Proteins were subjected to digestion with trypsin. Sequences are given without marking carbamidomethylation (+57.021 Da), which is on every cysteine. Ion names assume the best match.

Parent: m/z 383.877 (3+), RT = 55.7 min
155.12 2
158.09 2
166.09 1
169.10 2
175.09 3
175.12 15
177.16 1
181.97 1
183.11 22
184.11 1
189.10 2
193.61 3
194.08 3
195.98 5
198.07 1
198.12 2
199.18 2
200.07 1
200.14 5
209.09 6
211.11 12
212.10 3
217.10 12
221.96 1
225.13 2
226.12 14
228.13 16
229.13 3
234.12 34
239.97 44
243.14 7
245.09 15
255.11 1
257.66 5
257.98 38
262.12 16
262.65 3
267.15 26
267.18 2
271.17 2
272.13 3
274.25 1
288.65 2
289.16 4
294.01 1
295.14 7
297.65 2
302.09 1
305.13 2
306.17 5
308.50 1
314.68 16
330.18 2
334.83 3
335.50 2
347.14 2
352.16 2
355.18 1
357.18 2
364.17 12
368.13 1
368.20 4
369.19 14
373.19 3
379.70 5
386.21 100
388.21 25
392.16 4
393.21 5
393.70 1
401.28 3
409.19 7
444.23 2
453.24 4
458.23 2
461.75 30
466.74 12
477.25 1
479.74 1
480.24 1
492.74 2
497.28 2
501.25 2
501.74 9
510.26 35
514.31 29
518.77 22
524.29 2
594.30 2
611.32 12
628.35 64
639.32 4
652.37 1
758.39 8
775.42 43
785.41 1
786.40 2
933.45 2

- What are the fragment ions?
  y1 +R 175.12 | y2 +N 289.16 | y3 +P 386.21 | y3++ 193.61 | y4 +K 514.31 | y4++ 257.66 | y5 +N 628.35 | y5++ 314.68 | y6 +F 775.42 | y6++ 388.21 | y7++ +F 461.75 | y8++ +N 518.77 | b2 +LN 228.13 | y1-NH3 158.09 | y2-NH3 272.13 | y3-H2O 368.20 | y3-NH3 369.19 | y4-NH3 497.28 | y5-NH3 611.32 | y5-NH3++ 306.17 | y6-NH3 758.39 | y6-NH3++ 379.70 | y7-NH3++ 453.24 | y8-NH3++ 510.26 | b2-NH3 211.11 | b8-NH3++ 479.74 | a2 200.14 | internal PN 212.10 | internal NF-CO 234.12 | internal NK 243.14 | internal NF 262.12 | internal FF-CO 267.15 | internal FF 295.14 | internal NFF 409.19 | b8-NH3++ 13C 480.24

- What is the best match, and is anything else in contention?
  LNFFNKPNR
Conf.: secure

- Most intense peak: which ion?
  The ion at m/z 386.21 is y3, corresponding to the last 3 residues (PNR), charge 1+.

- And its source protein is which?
  Transducin/WD40 repeat-like superfamily protein (TWD40-1, F4J0P2), residues 457 to 465; the same sequence is also encoded elsewhere (other genes: 5).

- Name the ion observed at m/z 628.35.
  The ion at m/z 628.35 is y5, corresponding to the last 5 residues (NKPNR), charge 1+.

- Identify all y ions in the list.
  y1, y2, y3, y4, y5, y6, y7 and y8.